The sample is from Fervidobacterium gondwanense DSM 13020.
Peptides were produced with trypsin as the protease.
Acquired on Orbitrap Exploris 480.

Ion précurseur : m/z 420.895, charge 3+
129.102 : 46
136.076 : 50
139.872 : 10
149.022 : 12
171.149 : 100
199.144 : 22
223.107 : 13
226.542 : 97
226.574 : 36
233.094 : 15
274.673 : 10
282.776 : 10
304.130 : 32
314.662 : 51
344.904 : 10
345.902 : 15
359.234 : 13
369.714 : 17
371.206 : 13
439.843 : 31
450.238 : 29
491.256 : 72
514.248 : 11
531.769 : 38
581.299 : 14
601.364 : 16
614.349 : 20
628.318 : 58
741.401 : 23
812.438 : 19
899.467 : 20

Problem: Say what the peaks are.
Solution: {"y5": 491.26, "y6": 628.32, "y6²⁺": 314.66, "y7": 741.40, "y7²⁺": 371.21, "y8": 812.44, "y9": 899.47, "y9²⁺": 450.24, "y10²⁺": 531.77, "y11²⁺": 581.30, "b2": 199.14, "a2": 171.15, "Y immonium": 136.08}

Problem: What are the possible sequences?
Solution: {"VVYSALHGTGTR": "99%"}

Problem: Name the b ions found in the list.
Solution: b2.

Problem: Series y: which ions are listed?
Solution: y5, y6, y7, y8, y9, y10 and y11.

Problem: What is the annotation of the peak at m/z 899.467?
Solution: The peak at m/z 899.467 belongs to y9, i.e. the last 9 residues (SALHGTGTR), charge 1+.